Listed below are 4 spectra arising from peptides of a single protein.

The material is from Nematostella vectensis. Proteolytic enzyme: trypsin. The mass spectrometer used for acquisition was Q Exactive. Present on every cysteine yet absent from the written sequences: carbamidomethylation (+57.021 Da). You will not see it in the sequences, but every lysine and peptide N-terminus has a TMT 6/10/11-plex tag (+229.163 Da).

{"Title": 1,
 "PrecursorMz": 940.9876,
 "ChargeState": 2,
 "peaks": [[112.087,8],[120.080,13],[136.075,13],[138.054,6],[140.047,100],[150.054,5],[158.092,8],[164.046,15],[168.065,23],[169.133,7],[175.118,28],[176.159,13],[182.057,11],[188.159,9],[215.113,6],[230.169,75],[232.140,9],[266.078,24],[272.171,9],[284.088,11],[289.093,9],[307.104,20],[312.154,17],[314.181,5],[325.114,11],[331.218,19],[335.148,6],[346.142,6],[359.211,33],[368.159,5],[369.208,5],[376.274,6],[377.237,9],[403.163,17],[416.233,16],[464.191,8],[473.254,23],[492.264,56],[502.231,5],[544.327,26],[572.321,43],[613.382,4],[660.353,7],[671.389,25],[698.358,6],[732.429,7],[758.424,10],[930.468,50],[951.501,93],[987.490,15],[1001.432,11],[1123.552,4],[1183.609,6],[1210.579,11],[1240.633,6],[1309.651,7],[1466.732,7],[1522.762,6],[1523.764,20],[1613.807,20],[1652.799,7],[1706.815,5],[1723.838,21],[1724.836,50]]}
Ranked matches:
1. EGGVVSGN[+0.9840]GPVGFYVGR | 0.99
Fragment matches: 112.087 = Imm-R-NH3; 120.080 = Imm-F; 136.075 = Imm-Y; 158.092 = y1-NH3; 175.118 = y1; 215.113 = y2-NH3; 230.169 = intact tag; 232.140 = y2; 314.181 = y3-NH3; 331.218 = a1; 359.211 = b1; 368.159 = int GFY; 416.233 = b2; 473.254 = b3; 544.327 = a4; 572.321 = b4; 671.389 = b5; 698.358 = y6; 758.424 = b6; 930.468 = b8; 951.501 = y9; 987.490 = b9; 1123.552 = y11; 1183.609 = b11; 1210.579 = y12; 1240.633 = b12; 1309.651 = y13; 1522.762 = y16

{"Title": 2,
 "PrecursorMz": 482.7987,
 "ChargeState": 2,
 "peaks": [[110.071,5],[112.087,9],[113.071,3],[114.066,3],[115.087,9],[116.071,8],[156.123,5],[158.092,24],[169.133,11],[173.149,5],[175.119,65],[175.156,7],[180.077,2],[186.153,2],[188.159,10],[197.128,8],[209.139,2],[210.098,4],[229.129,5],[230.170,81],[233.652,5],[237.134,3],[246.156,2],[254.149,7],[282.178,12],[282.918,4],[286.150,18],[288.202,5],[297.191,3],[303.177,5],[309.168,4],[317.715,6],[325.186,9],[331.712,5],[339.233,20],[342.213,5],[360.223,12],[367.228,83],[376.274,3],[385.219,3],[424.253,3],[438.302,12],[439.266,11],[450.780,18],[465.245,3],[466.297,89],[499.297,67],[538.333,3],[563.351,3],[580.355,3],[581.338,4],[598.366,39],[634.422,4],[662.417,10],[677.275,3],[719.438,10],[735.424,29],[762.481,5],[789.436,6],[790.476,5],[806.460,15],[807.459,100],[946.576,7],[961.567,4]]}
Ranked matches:
1. HVPVGAR | 0.99
Fragment matches: 110.071 = Imm-H; 112.087 = Imm-R-NH3; 158.092 = y1-NH3; 169.133 = int VP-CO; 175.119 = y1; 197.128 = int VP; 229.129 = y2-NH3; 230.170 = intact tag; 246.156 = y2; 254.149 = int PVG; 286.150 = y3-NH3; 303.177 = y3; 325.186 = int PVGA; 331.712 = b4(2+); 339.233 = a1; 360.223 = b5(2+); 367.228 = b1; 385.219 = y4-NH3; 438.302 = a2; 466.297 = b2; 499.297 = y5; 563.351 = b3; 581.338 = y6-NH3; 598.366 = y6; 634.422 = a4; 662.417 = b4; 719.438 = b5; 762.481 = a6; 790.476 = b6

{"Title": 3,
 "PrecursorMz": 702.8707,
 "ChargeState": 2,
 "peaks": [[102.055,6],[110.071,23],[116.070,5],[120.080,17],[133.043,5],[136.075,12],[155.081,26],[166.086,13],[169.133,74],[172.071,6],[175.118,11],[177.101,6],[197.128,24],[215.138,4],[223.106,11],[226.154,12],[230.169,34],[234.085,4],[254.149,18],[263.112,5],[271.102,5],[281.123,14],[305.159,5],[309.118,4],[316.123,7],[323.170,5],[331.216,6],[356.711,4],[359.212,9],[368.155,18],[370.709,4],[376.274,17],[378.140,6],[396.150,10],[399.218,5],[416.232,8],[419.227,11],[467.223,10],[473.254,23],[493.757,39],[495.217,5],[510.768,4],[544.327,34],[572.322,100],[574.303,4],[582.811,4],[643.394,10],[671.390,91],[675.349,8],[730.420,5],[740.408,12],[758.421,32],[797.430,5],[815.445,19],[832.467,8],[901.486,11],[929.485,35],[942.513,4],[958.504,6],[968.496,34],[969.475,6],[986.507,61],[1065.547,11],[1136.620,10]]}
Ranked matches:
1. EGGVVSGNGPVGF | 0.99
Fragment matches: 102.055 = Imm-E; 120.080 = Imm-F; 155.081 = int GP; 166.086 = y1; 169.133 = int PV-CO; 172.071 = int GN; 197.128 = int PV; 223.106 = y2; 230.169 = intact tag; 254.149 = int GPV; 316.123 = int SGNG; 331.216 = a1; 359.212 = b1; 416.232 = b2; 419.227 = y4; 473.254 = b3; 544.327 = a4; 572.322 = b4; 643.394 = a5; 671.390 = b5; 740.408 = b6-H2O; 758.421 = b6; 797.430 = b7-H2O; 815.445 = b7; 901.486 = a8; 929.485 = b8; 968.496 = b9-H2O; 969.475 = b9-NH3; 986.507 = b9; 1065.547 = b10-H2O

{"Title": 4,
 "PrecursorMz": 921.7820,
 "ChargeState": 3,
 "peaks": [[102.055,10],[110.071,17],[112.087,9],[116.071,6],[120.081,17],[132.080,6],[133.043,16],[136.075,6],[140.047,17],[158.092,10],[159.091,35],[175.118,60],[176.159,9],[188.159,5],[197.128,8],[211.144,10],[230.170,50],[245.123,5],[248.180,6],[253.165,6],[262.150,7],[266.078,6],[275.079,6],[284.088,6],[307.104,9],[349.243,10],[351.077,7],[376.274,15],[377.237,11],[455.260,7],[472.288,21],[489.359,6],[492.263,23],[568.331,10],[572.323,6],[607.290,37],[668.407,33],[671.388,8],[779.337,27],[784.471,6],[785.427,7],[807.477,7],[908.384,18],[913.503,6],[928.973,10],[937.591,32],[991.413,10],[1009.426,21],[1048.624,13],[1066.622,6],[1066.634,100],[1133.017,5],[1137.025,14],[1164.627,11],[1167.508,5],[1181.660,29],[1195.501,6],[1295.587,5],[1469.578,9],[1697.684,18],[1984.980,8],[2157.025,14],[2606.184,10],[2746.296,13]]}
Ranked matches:
1. FDDGDETWCNLN[+0.9840]EIRPVPLSR | 0.99
Fragment matches: 102.055 = Imm-E; 112.087 = Imm-R-NH3; 120.081 = Imm-F; 133.043 = Imm-C(cam); 158.092 = y1-NH3; 159.091 = Imm-W; 175.118 = y1; 197.128 = int PV; 211.144 = int PL; 230.170 = intact tag; 245.123 = y2-NH3; 262.150 = y2; 275.079 = int CN; 349.243 = a1; 377.237 = b1; 455.260 = y4-NH3; 472.288 = y4; 492.263 = b2; 607.290 = b3; 668.407 = y6; 779.337 = b5; 807.477 = y7-NH3; 908.384 = b6; 937.591 = y8; 991.413 = b7-H2O; 1009.426 = b7; 1048.624 = y9-H2O; 1066.634 = y9; 1164.627 = y10-NH3; 1167.508 = a8; 1181.660 = y10; 1195.501 = b8; 1469.578 = b10; 1697.684 = b12; 1984.980 = y16; 2157.025 = y18

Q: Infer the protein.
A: Tudor domain-containing protein (NEMVEDRAFT_v1g248415, A7T0X8).

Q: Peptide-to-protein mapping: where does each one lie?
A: EGGVVSGNGPVGF (33-45), EGGVVSGNGPVGFYVGR (33-49), FDDGDETWCNLNEIRPVPLSR (271-291), HVPVGAR (350-356).

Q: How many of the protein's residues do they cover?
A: 6% coverage, from 45 of 747 residues.